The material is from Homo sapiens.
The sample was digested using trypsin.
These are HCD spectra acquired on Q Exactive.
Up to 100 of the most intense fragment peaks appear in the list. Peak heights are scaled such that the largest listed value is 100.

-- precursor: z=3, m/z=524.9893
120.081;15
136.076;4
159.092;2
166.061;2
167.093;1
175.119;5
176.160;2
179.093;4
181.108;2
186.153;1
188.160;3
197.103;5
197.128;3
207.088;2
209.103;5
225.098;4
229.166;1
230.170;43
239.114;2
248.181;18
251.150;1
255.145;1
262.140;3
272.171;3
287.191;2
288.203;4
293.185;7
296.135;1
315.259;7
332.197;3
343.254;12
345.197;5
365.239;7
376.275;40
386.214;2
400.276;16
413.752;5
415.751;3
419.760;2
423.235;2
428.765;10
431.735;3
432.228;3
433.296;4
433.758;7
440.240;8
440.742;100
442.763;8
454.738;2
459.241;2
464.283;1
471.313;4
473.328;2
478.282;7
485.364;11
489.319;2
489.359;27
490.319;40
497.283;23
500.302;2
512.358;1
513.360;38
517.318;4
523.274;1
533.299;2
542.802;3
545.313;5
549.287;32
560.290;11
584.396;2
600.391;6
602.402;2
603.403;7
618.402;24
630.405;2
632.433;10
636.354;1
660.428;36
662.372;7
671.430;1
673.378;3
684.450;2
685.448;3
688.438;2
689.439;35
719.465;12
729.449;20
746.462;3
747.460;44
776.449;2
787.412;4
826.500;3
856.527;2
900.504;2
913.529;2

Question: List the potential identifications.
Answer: (tmt)-IGLFSHAEIK(tmt) (very high)

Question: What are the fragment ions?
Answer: 120.081: imm F | 181.108: int. HA-CO | 197.103: int. SH-CO | 207.088: int. SH-H2O | 209.103: int. HA | 225.098: int. SH | 230.170: cleaved tag | 296.135: int. SHA | 315.259: a_1 | 343.254: b_1 | 376.275: y_1 | 400.276: b_2 | 413.752: y_5 2+ | 433.758: b_6-H2O 2+ | 442.763: b_6 2+ | 478.282: b_7 2+ | 485.364: a_3 | 489.359: y_2 | 513.360: b_3 | 542.802: b_8 2+ | 600.391: y_3-H2O | 618.402: y_3 | 632.433: a_4 | 660.428: b_4 | 671.430: y_4-H2O | 689.439: y_4 | 719.465: a_5 | 729.449: b_5-H2O | 747.460: b_5 | 826.500: y_5 | 913.529: y_6